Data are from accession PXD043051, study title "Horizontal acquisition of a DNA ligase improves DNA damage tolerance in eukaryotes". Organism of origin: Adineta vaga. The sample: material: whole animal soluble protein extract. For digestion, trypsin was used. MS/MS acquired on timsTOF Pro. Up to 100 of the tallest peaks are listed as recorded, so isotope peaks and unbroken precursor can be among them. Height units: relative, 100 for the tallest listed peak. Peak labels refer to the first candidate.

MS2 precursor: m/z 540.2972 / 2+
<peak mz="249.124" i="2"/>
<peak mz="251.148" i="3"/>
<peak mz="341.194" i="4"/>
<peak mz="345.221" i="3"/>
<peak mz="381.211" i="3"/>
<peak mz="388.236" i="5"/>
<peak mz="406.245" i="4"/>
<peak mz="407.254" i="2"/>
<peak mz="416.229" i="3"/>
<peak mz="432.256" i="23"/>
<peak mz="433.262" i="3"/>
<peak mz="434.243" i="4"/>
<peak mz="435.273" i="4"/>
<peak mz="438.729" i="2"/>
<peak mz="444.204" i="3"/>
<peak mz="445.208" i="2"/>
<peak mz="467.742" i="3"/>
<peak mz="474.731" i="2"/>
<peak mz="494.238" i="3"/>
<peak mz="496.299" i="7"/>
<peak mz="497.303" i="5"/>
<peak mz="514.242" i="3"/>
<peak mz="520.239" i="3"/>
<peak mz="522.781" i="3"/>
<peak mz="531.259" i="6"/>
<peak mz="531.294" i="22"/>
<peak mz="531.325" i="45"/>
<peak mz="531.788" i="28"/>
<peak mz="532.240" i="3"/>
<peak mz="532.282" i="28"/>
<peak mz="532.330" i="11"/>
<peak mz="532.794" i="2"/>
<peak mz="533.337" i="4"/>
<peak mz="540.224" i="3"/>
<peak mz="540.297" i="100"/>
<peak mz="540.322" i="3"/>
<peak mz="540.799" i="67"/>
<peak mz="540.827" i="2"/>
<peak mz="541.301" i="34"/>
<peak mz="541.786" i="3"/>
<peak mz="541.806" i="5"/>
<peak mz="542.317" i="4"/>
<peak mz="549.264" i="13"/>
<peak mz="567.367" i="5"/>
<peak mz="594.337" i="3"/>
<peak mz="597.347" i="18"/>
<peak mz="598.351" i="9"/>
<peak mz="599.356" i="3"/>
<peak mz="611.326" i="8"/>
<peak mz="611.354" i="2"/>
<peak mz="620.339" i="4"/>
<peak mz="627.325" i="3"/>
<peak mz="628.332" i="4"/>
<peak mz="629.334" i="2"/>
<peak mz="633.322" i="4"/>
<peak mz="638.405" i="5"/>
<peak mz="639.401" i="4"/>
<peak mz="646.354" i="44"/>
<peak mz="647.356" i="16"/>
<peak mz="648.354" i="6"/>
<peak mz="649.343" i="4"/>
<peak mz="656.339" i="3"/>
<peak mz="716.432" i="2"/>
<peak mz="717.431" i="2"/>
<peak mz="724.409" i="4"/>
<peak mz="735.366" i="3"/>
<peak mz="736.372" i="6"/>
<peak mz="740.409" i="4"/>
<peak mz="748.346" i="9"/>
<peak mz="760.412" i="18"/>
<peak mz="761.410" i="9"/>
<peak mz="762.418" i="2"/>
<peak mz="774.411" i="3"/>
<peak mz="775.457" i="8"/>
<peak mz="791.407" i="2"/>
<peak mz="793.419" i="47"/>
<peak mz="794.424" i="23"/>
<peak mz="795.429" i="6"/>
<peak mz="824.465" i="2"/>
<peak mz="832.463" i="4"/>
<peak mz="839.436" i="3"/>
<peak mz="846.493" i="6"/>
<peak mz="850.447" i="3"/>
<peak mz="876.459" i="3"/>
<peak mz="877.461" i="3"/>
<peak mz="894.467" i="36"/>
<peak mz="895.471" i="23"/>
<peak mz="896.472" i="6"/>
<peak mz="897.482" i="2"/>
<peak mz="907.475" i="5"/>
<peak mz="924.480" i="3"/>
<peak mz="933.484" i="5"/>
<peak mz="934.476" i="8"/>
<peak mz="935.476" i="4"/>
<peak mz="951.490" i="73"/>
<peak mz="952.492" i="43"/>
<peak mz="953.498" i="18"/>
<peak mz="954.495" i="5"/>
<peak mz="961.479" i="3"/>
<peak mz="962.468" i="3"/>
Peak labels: y3 = 345.221; y4 = 432.256; y5 = 531.325; y6 = 646.354; y7 = 793.419; y8 = 894.467; y9 = 951.490; b4 = 434.243; b5 = 549.264; b7 = 735.366; y8-H2O = 876.459; y8-H2O^2+ = 438.729; y9-H2O = 933.484; b4-H2O = 416.229; b5-H2O = 531.259; b5-NH3 = 532.240; a4 = 406.245; precursor-H2O^2+ = 531.294; precursor^2+ = 540.297; internal TF = 249.124; y4 13C = 433.262; precursor^2+ 13C = 540.799; precursor^2+ 13C2 = 541.301; precursor^2+ 13C3 = 541.806; y6 13C = 647.356; y6 13C2 = 648.354; y7 13C = 794.424; y7 13C2 = 795.429; y8-H2O 13C = 877.461; y8 13C = 895.471; y8 13C2 = 896.472; y8 13C3 = 897.482; y9 13C = 952.492; y9 13C2 = 953.498; y9 13C3 = 954.495
Possible sequences:
1. KGTFDVSLGR: 99%
PTMs: none; Chemical formula: C47H78N14O15; Bonds covered: 7 of 9; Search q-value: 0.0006; Order not shown by the fragments: L8-R10